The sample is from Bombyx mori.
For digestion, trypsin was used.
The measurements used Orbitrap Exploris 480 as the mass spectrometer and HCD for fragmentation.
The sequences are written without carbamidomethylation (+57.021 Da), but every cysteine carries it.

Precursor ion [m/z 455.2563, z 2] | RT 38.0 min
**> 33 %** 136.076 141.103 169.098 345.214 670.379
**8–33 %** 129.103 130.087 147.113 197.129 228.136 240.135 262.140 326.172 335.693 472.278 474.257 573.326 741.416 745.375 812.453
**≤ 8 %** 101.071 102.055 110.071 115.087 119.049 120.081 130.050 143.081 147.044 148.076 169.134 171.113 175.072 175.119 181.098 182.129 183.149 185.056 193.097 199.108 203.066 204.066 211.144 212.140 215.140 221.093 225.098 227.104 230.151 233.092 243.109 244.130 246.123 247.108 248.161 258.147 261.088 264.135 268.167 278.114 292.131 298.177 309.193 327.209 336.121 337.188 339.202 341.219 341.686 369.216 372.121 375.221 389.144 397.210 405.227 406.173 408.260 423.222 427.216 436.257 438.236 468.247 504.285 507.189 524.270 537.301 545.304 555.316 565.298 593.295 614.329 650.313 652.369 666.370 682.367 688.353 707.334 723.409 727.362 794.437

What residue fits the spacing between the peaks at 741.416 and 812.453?
Between the peaks lies a gap of 71.037, matching alanine (A), for which the residue mass is 71.037.

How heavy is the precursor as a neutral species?
Take the m/z, subtract 1.00728, multiply what remains by 2, and you get 908.498 Da.

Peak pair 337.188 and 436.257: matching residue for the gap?
The peaks are 99.069 apart, matching valine (V) with residue mass 99.068.

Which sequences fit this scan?
  PAAPVEPTK (prob. 99%)

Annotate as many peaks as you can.
102.06 Imm-E | 115.09 int AA-CO | 129.10 y1-H2O | 130.09 y1-NH3 | 141.10 a2 | 143.08 int AA | 147.11 y1 | 169.10 b2 | 169.13 int PV-CO | 171.11 int PT-CO | 181.10 int PT-H2O | 197.13 int PV | 199.11 int PT | 212.14 a3 | 227.10 int EP | 230.15 y2-H2O | 240.14 b3 | 248.16 y2 | 268.17 int APV | 309.19 a4 | 326.17 int PVE | 335.69 y6++ | 337.19 b4 | 339.20 int AAPV | 345.21 y3 | 397.21 int APVE | 408.26 a5 | 423.22 int PVEP | 436.26 b5 | 474.26 y4 | 524.27 int PVEPT | 537.30 a6 | 555.32 y5-H2O | 565.30 b6 | 573.33 y5 | 652.37 y6-H2O | 670.38 y6 | 723.41 y7-H2O | 741.42 y7 | 794.44 y8-H2O | 812.45 y8

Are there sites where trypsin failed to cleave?
Missed sites: 0.

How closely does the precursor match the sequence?
The calculated value is m/z 455.2556, and the resulting error is +1.4 ppm.

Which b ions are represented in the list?
b2, b3, b4, b5 and b6.

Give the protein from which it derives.
Large ribosomal subunit protein eL33 (692707, A0A8R2M189), residues 29 to 37 (other genes whose proteins hold it: 1).